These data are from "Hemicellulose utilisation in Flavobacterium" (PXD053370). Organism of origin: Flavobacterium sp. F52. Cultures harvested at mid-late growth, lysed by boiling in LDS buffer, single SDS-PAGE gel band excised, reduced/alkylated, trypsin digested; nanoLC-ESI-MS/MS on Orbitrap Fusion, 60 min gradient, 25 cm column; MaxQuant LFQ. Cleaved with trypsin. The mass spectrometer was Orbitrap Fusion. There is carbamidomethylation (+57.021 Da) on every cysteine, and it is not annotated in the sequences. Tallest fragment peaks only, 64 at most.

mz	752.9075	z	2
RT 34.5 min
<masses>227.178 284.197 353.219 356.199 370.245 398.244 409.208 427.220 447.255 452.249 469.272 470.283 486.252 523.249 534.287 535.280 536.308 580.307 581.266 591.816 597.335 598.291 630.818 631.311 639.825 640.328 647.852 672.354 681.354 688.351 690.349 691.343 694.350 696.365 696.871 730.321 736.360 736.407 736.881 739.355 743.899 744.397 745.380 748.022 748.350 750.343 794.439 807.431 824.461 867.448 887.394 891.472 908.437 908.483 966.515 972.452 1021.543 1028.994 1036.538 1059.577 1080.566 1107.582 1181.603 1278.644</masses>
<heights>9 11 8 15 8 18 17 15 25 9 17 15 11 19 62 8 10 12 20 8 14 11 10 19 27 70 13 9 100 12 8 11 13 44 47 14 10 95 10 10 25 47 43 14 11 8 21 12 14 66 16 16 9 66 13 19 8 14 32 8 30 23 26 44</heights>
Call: ILGNAQNIFSSVNK 0.99
Modifications: none
Calculated monoisotopic mass: 1503.8045 Da
Bond coverage: 10 of 13
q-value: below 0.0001
Annotated peaks: {"b2": 227.178, "b3": 284.197, "a4": 370.245, "b4": 398.244, "y4": 447.255, "b5-NH3": 452.249, "b5": 469.272, "y5": 534.287, "b6-NH3": 580.307, "b6": 597.335, "y12-H2O++": 630.818, "y12-NH3++": 631.311, "y12++": 639.825, "y6": 681.354, "b7-NH3": 694.350, "y13++": 696.365, "y13++ iso1": 696.871, "p-H2O++": 743.899, "p-NH3++": 744.397, "y7": 794.439, "b8-NH3": 807.431, "b8": 824.461, "y8": 908.483, "y9": 1036.538, "y10": 1107.582, "y12": 1278.644}